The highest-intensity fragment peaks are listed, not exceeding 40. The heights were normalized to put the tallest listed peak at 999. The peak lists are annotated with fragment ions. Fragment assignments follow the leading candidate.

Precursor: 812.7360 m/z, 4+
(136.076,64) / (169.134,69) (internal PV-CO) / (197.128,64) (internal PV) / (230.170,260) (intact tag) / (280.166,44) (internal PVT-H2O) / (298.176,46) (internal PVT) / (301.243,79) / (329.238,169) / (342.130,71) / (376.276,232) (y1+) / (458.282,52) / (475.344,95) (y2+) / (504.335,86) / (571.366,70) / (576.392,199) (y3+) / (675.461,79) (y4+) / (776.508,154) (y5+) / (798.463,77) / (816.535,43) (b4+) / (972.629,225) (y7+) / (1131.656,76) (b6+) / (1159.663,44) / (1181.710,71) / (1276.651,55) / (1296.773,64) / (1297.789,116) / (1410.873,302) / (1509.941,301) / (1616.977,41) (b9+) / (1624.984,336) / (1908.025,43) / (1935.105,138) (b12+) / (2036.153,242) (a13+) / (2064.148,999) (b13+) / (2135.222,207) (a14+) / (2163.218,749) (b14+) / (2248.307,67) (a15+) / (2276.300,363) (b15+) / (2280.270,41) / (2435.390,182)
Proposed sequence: (tmt)-SK(tmt)AAWEAGK(tmt)FGNEVIPVTVTVK(tmt)
Confidence in the match: almost certain
Not ruled out: none in contention
Precursor mass error: -0.1 ppm | Intensity explained: 66% | Cleavages seen: 12 of 21 | From protein: Acetyl-CoA acetyltransferase, mitochondrial (ACAT1, P24752) | Protein's organism: Homo sapiens

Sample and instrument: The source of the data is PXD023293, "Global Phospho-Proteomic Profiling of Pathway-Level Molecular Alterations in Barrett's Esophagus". Sample organism: Homo sapiens. Sample conditions: material: esophageal biopsy; multiplexed: Barrett's esophagus, paired adjacent normal and non-Barrett's control biopsies. Digestion protease: trypsin. The experiment used Q Exactive HF-X as its mass spectrometer. The peak lists were processed by MaxQuant, which moves fragments of known charge to their 1+ m/z.